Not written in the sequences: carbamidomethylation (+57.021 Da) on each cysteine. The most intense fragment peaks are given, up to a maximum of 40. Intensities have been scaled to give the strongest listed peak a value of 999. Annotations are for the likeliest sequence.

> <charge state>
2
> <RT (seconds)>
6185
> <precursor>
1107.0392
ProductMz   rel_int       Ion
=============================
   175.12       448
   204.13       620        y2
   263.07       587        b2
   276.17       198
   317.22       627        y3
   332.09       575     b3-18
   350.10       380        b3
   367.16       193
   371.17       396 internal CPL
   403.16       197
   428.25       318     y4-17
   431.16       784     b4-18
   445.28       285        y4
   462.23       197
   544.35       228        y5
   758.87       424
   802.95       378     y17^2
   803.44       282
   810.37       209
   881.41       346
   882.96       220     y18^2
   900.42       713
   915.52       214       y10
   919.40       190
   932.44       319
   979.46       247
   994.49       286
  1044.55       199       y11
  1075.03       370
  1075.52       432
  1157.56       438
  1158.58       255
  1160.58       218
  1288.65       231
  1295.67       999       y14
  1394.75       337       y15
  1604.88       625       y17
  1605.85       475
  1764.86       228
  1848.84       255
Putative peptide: DM[+15.9949]SVCPLVGGHEGAGSVVQIGK
Confidence: 99%
Alternative assignments: none in contention
Calculated mass: 2212.0616 Da
Precursor error: +1.0 ppm
Backbone bonds with an ion: 12 of 21
Protein: Alcohol dehydrogenase 1 (adh-1, Q17334)
Species: Caenorhabditis elegans
Neutral mass: 2212.064 Da
Order taken from the database: D1-M2, P6-L7, G9-H11, G13-V17, G21-K22

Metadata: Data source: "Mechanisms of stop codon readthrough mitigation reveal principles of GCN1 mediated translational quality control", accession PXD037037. Species listed for the study: Caenorhabditis elegans and Homo sapiens. For digestion, trypsin was used. Mass spectrometer: Q Exactive HF. Fragmentation method: HCD.